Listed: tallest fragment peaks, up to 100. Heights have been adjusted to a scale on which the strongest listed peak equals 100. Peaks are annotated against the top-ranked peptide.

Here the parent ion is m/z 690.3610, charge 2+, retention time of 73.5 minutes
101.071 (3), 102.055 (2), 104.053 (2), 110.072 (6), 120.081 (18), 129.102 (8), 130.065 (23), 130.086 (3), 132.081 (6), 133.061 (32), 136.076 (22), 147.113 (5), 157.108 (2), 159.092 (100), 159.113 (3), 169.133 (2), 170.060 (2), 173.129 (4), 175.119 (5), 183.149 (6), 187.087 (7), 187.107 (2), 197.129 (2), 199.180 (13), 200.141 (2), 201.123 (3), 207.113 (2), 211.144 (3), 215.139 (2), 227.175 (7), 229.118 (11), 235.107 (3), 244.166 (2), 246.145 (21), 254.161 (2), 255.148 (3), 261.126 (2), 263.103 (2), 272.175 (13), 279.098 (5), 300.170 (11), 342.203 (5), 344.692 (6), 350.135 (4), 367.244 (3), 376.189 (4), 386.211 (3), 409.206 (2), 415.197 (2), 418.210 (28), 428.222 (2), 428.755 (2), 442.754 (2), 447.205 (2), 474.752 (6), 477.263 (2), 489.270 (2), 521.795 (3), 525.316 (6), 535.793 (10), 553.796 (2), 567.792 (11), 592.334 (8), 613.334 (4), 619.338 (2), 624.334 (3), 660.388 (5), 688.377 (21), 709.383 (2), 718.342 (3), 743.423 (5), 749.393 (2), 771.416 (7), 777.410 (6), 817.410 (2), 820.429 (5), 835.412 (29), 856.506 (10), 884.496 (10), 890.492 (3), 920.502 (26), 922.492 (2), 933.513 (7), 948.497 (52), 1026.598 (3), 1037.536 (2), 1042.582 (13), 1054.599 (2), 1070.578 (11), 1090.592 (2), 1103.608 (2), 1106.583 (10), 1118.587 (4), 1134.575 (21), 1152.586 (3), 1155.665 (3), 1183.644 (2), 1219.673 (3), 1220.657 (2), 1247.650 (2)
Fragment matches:
* 159.092 = Imm-W
* 948.497 = b8
* 133.061 = y1
* 835.412 = b7
* 418.210 = b7++
* 920.502 = a8
* 136.076 = Imm-Y
* 1134.575 = b9
* 688.377 = b6
* 246.145 = y2
* 272.175 = int(LW-CO)
* 229.118 = y2-NH3
* 567.792 = b9++
* 1070.578 = b9-CH4SO
* 300.170 = int(LW)
* 1106.583 = a9
* 884.496 = b8-CH4SO
* 771.416 = b7-CH4SO
* 474.752 = b8++
* 183.149 = int(PL-CO)
* 525.316 = b5
* 344.692 = b6++
* 173.129 = int(LS-CO)
* 624.334 = b10++
* 201.123 = int(LS)
* 211.144 = int(PL)
* 235.107 = int(AY)
* 1219.673 = a10
* 367.244 = b3
* 409.206 = b7-H2O++
* 817.410 = b7-H2O
* 415.197 = y3-NH3
* 261.126 = int(M[+15.9949]L)
* 254.161 = b2
* 104.053 = Imm-M
* 1247.650 = b10
* 207.113 = int(AY-CO)
* 447.205 = int(M[+15.9949]LW)
Candidate: RPLSAYM[+15.9949]LWLN (confidence 99%)
Elemental formula: C64H98N16O16S
Calculated monoisotopic mass: 1378.7067 Da
Precursor error: +0.5 ppm
Share of listed intensity explained: 64%
Cleavages seen: 8 of 10
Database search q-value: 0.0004
Precursor neutral mass: 1378.707 Da
Cleavage: one end was not made by the enzyme
Order taken from the database: R1-P2, S4-A5

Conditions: Derived from Drosophila melanogaster. Digestion was done with trypsin. The fragmentation method was HCD, and the measurements were made on Q Exactive.